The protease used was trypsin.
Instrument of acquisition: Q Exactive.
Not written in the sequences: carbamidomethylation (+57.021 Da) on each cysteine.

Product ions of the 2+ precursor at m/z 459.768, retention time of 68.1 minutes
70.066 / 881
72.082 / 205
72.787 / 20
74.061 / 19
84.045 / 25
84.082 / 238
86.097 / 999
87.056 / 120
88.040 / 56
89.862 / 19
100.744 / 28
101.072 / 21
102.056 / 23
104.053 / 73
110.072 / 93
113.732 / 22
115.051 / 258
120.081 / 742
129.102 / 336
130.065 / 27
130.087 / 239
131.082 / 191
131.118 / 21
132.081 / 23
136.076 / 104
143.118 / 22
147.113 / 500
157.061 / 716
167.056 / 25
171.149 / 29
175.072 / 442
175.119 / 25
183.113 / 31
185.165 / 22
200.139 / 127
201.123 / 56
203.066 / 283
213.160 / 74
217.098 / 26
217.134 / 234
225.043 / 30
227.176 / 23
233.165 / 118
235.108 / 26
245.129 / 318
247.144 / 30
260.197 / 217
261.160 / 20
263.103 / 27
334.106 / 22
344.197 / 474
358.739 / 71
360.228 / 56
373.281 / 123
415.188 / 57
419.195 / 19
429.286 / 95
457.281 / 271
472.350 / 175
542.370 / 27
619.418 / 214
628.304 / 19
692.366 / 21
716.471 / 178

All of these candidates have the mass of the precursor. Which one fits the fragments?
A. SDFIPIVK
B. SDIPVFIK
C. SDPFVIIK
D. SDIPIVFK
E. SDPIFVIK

Option C. For the b and y ions, the match counts are 4 for A, 5 for B, 8 for C, 4 for D and 6 for E.

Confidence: confident
Marked peaks: 70.07 is imm P | 72.08 is imm V | 84.08 is imm K-NH3 | 86.10 is imm L/I | 88.04 is imm D | 120.08 is imm F | 129.10 is y1-H2O | 130.09 is y1-NH3 | 147.11 is y1 | 175.07 is a2 | 185.17 is VI-CO internal | 203.07 is b2 | 213.16 is VI internal | 217.13 is PF-CO internal | 227.18 is II internal | 245.13 is PF internal | 247.14 is FV internal | 260.20 is y2 | 344.20 is PFV internal | 358.74 is y6^2 | 360.23 is FVI internal | 373.28 is y3 | 457.28 is PFVI internal | 472.35 is y4 | 619.42 is y5 | 716.47 is y6